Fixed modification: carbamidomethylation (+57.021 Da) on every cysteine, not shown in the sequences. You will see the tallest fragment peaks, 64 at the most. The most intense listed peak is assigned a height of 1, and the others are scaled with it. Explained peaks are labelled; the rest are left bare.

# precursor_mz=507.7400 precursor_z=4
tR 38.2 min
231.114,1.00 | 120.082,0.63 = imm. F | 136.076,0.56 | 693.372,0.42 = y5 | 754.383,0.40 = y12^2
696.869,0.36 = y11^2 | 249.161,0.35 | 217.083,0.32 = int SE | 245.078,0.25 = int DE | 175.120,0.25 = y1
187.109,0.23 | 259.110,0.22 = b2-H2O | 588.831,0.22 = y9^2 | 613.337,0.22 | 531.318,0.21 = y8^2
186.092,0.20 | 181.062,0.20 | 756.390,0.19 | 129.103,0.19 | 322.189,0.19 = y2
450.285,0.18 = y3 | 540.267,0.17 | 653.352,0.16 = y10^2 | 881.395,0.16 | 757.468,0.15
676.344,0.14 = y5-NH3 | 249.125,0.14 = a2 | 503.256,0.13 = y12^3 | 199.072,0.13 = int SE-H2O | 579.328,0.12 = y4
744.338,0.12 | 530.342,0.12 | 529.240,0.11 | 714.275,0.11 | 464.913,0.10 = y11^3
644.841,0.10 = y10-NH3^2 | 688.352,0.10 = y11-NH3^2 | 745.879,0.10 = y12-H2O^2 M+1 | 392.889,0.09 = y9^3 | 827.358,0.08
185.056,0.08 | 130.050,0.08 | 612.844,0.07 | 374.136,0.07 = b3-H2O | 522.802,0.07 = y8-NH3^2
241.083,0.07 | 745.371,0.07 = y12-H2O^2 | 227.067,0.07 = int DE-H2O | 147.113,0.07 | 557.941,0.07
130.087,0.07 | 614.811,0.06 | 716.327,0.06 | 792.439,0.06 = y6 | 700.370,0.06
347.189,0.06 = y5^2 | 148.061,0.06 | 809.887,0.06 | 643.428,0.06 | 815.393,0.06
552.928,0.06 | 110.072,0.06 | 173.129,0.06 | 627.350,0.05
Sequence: EFDEDSEDRLVNEKFR (prob. 99%)
Modified residues: none; Monoisotopic mass: 2026.9232 Da; Cleavages seen: 11 of 15; Protein match: Septin-9 (SEPTIN9, Q9UHD8); Location: 477-492; Precursor neutral mass: 2026.931 Da; Residues the ladder does not order: E1-E4, R9-L10

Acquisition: The biological material was derived from Homo sapiens. Proteolytic enzyme: trypsin. Peptides were fragmented with HCD.